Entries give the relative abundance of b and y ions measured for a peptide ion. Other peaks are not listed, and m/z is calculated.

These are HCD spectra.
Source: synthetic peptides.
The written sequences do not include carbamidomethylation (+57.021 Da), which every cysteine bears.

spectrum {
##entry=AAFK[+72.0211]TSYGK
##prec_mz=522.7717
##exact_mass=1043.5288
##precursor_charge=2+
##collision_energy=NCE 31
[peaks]
143.081=58% "b2", 147.113=16% "y1"
204.134=41% "y2", 290.150=9% "b3"
367.198=24% "y3", 378.200=13% "y6^2"
421.208=1% "b7^2", 451.735=75% "y7^2"
454.230=38% "y4", 487.253=8% "y8^2"
490.266=6% "b4", 555.277=100% "y5"
591.314=2% "b5", 755.393=76% "y6"
841.409=1% "b7", 902.462=81% "y7"
973.499=10% "y8"
}

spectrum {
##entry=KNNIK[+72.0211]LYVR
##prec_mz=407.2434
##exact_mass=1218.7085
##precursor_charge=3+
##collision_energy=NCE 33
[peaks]
175.119=53% "y1", 219.129=1% "y3^2"
243.145=7% "b2", 274.187=20% "y2"
357.188=11% "b3", 375.729=2% "y5^2"
437.251=73% "y3", 470.272=25% "b4"
550.335=100% "y4", 670.388=7% "b5"
750.451=12% "y5", 783.472=1% "b6"
}

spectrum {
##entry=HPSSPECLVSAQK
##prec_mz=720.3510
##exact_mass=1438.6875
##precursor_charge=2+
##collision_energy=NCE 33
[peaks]
147.113=11% "y1", 235.119=100% "b2"
275.171=10% "y2", 322.151=2% "b3"
346.208=9% "y3", 398.158=3% "b7^2"
409.183=3% "b4", 433.241=29% "y4"
454.700=6% "b8^2", 504.234=1% "b9^2"
516.263=7% "y9^2", 532.309=9% "y5"
547.750=2% "b10^2", 559.779=4% "y10^2"
583.269=1% "b11^2", 635.278=2% "b6"
645.393=5% "y6", 651.822=16% "y12^2"
795.309=6% "b7", 805.424=7% "y7"
908.393=10% "b8", 934.466=3% "y8"
1007.461=6% "b9", 1031.519=26% "y9"
1094.494=3% "b10", 1118.551=19% "y10"
1165.531=6% "b11", 1205.583=30% "y11"
1293.589=3% "b12", 1302.636=22% "y12"
}

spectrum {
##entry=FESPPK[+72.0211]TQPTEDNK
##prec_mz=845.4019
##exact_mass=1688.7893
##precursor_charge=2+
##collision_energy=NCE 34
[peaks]
147.113=13% "y1", 261.156=25% "y2"
277.118=22% "b2", 364.150=7% "b3"
376.183=8% "y3", 461.203=1% "b4"
505.225=5% "y4", 566.778=1% "y9^2"
606.273=2% "y5", 615.304=24% "y10^2"
663.830=100% "y11^2", 703.326=53% "y6"
707.346=4% "y12^2", 758.372=2% "b6"
831.384=3% "y7", 859.420=3% "b7"
932.432=21% "y8", 987.478=2% "b8"
1132.548=11% "y9", 1229.601=45% "y10"
1326.654=23% "y11", 1413.686=6% "y12"
}

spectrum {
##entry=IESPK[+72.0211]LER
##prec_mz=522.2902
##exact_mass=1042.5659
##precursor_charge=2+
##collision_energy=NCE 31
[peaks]
175.119=20% "y1", 243.134=62% "b2"
304.162=6% "y2", 309.184=2% "y4^2"
330.166=9% "b3", 357.711=53% "y5^2"
370.713=1% "b6^2", 401.227=31% "y6^2"
417.246=11% "y3", 617.362=8% "y4"
627.335=2% "b5", 714.414=47% "y5"
801.446=100% "y6", 930.489=34% "y7"
}

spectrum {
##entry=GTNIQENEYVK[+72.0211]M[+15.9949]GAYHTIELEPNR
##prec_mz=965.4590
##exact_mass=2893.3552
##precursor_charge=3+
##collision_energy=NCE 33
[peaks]
159.076=23% "b2", 175.119=100% "y1"
273.119=89% "b3", 289.162=17% "y2"
386.215=66% "y3", 515.257=33% "y4"
628.341=45% "y5", 757.384=48% "y6"
870.468=33% "y7", 873.928=42% "y14^2"
971.516=60% "y8", 1108.575=39% "y9"
1255.081=28% "b21^2", 1255.087=28% "y20^2"
1271.638=39% "y10", 1399.696=55% "y12"
}

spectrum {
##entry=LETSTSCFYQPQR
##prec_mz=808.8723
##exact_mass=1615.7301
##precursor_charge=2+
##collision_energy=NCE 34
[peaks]
175.119=50% "y1", 243.134=55% "b2"
303.178=6% "y2", 344.182=12% "b3"
400.230=100% "y3", 528.289=25% "y4"
691.352=41% "y5", 838.421=27% "y6"
998.451=39% "y7", 1085.483=55% "y8"
1186.531=31% "y9", 1273.563=42% "y10"
1374.611=34% "y11"
}

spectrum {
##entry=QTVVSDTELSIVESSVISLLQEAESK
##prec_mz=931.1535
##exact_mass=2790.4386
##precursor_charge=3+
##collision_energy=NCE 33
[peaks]
147.113=47% "y1", 230.114=12% "b2"
234.145=15% "y2", 329.182=27% "b3"
363.187=21% "y3", 428.250=32% "b4"
434.225=17% "y4", 515.282=100% "b5"
563.267=7% "y5", 630.309=7% "b6"
691.326=10% "y6", 731.357=8% "b7"
804.410=18% "y7", 860.400=12% "b8"
917.494=24% "y8", 1004.526=34% "y9"
1117.610=23% "y10", 1216.678=9% "y11"
1390.742=9% "y13"
}

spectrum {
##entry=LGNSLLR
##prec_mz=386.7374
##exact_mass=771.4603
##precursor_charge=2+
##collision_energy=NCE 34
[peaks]
171.113=28% "b2", 175.119=75% "y1"
285.156=2% "b3", 288.203=13% "y2"
372.188=4% "b4", 401.287=9% "y3"
485.272=1% "b5", 488.319=23% "y4"
602.362=38% "y5", 659.383=100% "y6"
}

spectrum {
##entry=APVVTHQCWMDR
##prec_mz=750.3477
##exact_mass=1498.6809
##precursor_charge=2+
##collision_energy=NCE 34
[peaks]
169.097=30% "b2", 175.119=100% "y1"
268.166=26% "b3", 290.146=3% "y2"
367.234=12% "b4", 421.186=3% "y3"
468.282=3% "b5", 516.711=11% "y7^2"
567.234=4% "y8^2", 605.341=4% "b6"
607.266=6% "y4", 616.769=7% "y9^2"
714.829=10% "y11^2", 767.296=15% "y5"
895.355=26% "y6", 1032.414=34% "y7"
1133.462=49% "y8", 1232.530=25% "y9"
1331.598=15% "y10"
}

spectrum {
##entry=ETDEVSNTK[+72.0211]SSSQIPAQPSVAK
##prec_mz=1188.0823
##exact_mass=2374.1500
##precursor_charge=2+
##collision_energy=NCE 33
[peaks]
147.113=3% "y1", 218.150=9% "y2"
317.218=4% "y3", 346.124=4% "b3"
404.250=4% "y4", 475.167=11% "b4"
501.303=67% "y5", 574.235=5% "b5"
629.362=4% "y6", 700.399=5% "y7"
797.452=100% "y8", 876.358=3% "b8"
910.536=11% "y9", 1125.626=6% "y11"
1212.658=6% "y12", 1299.690=15% "y13"
1499.806=4% "y14", 1600.854=4% "y15"
}

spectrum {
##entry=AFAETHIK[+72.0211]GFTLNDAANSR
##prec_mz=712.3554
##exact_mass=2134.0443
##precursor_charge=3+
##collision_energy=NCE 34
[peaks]
175.119=23% "y1", 219.113=34% "b2"
262.151=9% "y2", 290.150=7% "b3"
376.194=9% "y3", 419.193=3% "b4"
447.231=32% "y4", 481.239=3% "y9^2"
485.753=2% "b8^2", 514.264=3% "b9^2"
518.268=73% "y5", 520.240=2% "b5"
633.295=43% "y6", 638.322=5% "b11^2"
657.299=12% "b6", 747.338=100% "y7"
770.383=16% "b7", 808.413=7% "y14^2"
809.399=9% "b14^2", 858.937=3% "y15^2"
860.422=32% "y8", 958.977=15% "y17^2"
961.470=20% "y9", 970.499=23% "b8"
1027.521=19% "b9", 1108.538=6% "y10"
1165.560=24% "y11", 1174.589=14% "b10"
1275.637=9% "b11", 1365.676=30% "y12"
1478.760=7% "y13"
}

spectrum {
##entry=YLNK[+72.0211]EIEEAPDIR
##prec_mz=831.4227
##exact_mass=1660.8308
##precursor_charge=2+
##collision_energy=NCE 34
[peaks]
175.119=72% "y1", 277.155=14% "b2"
288.203=100% "y2", 391.198=10% "b3"
500.283=17% "y4", 571.320=27% "y5"
591.314=5% "b4", 700.362=15% "y6"
720.356=7% "b5", 829.405=37% "y7"
942.489=43% "y8", 1071.532=32% "y9"
1271.648=13% "y10", 1385.691=17% "y11"
}

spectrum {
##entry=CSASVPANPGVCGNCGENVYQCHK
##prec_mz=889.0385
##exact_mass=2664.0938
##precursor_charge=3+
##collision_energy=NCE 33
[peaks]
147.113=9% "y1", 248.070=33% "b2"
284.172=16% "y2", 319.107=34% "b3"
406.139=26% "b4", 444.202=18% "y3"
572.261=12% "y4", 735.324=25% "y5"
813.316=12% "y13^2", 939.888=100% "y16^2"
948.436=13% "y7", 996.909=13% "y17^2"
1080.954=43% "y19^2", 1134.500=17% "y9"
1294.530=11% "y10", 1408.573=9% "y11"
1465.595=18% "y12", 1625.625=15% "y13"
1878.768=12% "y16"
}